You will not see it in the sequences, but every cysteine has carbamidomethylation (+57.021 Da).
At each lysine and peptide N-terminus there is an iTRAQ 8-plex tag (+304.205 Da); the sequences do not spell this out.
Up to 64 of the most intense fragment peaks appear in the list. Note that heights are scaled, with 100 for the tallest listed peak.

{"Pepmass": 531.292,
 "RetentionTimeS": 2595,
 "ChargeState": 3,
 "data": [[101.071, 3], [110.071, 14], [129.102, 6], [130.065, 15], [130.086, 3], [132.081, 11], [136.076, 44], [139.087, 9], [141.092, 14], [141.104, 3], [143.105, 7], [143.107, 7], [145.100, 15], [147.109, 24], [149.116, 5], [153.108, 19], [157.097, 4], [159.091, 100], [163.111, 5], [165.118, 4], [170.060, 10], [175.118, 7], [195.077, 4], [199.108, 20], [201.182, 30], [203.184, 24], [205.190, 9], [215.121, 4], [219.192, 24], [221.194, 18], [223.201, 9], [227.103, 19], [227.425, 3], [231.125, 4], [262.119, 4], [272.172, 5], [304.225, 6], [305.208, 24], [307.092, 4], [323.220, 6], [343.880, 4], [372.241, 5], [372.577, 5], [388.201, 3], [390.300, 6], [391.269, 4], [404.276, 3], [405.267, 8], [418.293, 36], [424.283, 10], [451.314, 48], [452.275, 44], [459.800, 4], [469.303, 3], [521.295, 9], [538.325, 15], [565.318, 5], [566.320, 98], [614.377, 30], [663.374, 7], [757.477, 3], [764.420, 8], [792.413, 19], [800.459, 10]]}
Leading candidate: FNPEWYK
ID confidence: 0.99
Modifications: only the fixed ones
Formula: C63[13C]14H110N16[15N]2O18
Calculated mass: 1590.8656 Da
Intensity explained: 53%
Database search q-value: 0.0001
Observed mass: 1590.854 Da
Stretches of unproven order: none
Peak annotations: 159.09 -> imm. W | 566.32 -> b2 | 451.31 -> y1 | 452.28 -> b1 | 136.08 -> imm. Y | 614.38 -> y2 | 305.21 -> whole tag | 199.11 -> int PE-CO | 227.10 -> int PE | 792.41 -> b4 | 538.33 -> a2 | 424.28 -> a1 | 800.46 -> y3 | 764.42 -> a4 | 663.37 -> b3

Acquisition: The biological material was derived from Capra hircus. Recorded for this sample: strain: Anhui white goat; material: ovary; itraq mix: prepubertal and pubertal ovaries. Digested with trypsin. MS/MS acquired on Q Exactive HF.